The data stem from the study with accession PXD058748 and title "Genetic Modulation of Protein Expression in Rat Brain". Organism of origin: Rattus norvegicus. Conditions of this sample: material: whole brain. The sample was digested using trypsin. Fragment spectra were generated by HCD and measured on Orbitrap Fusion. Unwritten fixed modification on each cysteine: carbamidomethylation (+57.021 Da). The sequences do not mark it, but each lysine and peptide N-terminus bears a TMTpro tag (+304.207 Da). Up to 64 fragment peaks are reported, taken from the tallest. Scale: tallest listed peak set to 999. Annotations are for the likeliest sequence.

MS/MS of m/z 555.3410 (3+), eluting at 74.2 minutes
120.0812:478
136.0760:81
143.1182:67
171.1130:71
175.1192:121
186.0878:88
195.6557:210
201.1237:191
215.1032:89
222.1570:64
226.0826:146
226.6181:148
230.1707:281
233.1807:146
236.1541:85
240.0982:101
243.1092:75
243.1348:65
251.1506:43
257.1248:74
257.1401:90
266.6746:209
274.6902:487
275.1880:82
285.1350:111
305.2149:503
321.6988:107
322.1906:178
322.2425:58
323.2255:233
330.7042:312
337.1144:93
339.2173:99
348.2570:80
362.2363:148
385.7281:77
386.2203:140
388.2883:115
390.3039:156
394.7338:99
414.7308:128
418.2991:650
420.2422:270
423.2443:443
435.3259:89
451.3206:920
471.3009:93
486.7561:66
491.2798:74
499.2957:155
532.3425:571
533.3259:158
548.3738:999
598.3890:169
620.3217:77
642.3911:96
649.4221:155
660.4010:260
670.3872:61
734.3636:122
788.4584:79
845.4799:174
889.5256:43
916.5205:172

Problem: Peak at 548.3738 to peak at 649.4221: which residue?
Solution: Subtraction gives 101.0483, which matches the residue mass of threonine (T) (101.0477).

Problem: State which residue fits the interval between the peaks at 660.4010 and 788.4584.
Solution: The two peaks differ by 128.0574; this matches glutamine (Q), residue mass 128.0586.

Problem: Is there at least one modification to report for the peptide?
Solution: No, nothing to report.

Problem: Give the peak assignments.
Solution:
* 257.1248 = internal QGA
* 274.6902 = y2++
* 305.2149 = intact tag
* 390.3039 = a1
* 418.2991 = b1
* 451.3206 = y1
* 532.3425 = b2
* 548.3738 = y2
* 642.3911 = b3-H2O
* 649.4221 = y3
* 660.4010 = b3
* 788.4584 = b4
* 845.4799 = b5
* 916.5205 = b6

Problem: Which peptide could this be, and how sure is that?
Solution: LNQQGAVTPK
Confidence in the match: high, 99%
Alternatives: nothing close

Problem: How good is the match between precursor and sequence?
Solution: The m/z should be 555.3377 in theory, so the error is +5.9 ppm.

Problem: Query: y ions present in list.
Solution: y1, y2 and y3.